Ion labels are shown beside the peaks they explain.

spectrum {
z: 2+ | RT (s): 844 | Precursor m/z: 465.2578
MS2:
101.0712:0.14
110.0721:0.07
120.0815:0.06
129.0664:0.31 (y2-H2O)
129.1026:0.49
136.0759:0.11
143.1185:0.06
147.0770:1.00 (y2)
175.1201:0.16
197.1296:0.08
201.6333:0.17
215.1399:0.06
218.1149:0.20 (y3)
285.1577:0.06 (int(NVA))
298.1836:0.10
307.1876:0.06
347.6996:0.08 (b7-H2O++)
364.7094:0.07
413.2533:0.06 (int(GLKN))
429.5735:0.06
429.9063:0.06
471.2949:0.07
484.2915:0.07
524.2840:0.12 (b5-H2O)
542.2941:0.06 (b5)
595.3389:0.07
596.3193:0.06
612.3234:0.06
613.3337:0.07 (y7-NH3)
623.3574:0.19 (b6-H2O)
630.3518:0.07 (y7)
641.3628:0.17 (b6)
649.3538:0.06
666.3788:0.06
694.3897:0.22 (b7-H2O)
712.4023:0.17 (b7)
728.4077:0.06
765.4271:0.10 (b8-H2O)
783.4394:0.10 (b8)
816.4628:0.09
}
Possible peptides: {"EGLKNVAAGA": "99%"}
Elemental formula: C39H68N12O14
Calculated mass: 928.4978 Da
Precursor mass error: +3.5 ppm
Cleavage: one end was not made by the enzyme

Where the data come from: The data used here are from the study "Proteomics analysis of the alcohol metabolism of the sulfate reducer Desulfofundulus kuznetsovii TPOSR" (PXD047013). Organism: Desulfofundulus sp. TPOSR. Sample conditions: strain: TPOSR (DSM 110707); genome: GCF_011393055.1; material: cells; treatment: lactate (20 mM) as electron donor; time: mid-exponential phase. Proteolytic enzyme: trypsin. The mass spectrometer used was Orbitrap Exploris 480, with HCD as the fragmentation method.